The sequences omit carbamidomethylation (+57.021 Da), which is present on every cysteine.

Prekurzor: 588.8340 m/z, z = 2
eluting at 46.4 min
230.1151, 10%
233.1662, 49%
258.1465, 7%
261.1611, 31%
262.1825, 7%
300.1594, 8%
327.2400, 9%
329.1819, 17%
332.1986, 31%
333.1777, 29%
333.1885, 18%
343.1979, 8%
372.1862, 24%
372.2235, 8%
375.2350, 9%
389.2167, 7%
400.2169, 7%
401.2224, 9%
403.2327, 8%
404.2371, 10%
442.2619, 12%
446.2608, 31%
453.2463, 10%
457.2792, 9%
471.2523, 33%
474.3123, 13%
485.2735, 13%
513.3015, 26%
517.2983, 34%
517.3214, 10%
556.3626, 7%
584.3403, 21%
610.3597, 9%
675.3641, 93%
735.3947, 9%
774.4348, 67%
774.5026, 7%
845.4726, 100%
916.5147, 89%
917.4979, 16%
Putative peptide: FLAAVSAALADK
Chance of being right: 99%
PTMs: none
Monoisotopic mass: 1175.6550 Da
Precursor error: -1.3 ppm
Backbone bonds with an ion: 7 of 11
Observed mass: 1175.653 Da
Residues whose order the peaks leave open: F1-L2, S6-A7, A10-K12
Identified fragments: 333.1777 y3 +ADK | 446.2608 y4 +L | 517.2983 y5 +A | 675.3641 y7 +SA | 774.4348 y8 +V | 845.4726 y9 +A | 916.5147 y10 +A | 261.1611 b2 +FL | 332.1986 b3 +A | 403.2327 b4 +A | 329.1819 y7-H2O++ | 233.1662 a2 | 230.1151 int. SAA | 258.1465 int. AVS | 343.1979 int. SAAL

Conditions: Proteolysis was carried out with trypsin. Analysis was carried out on timsTOF Pro.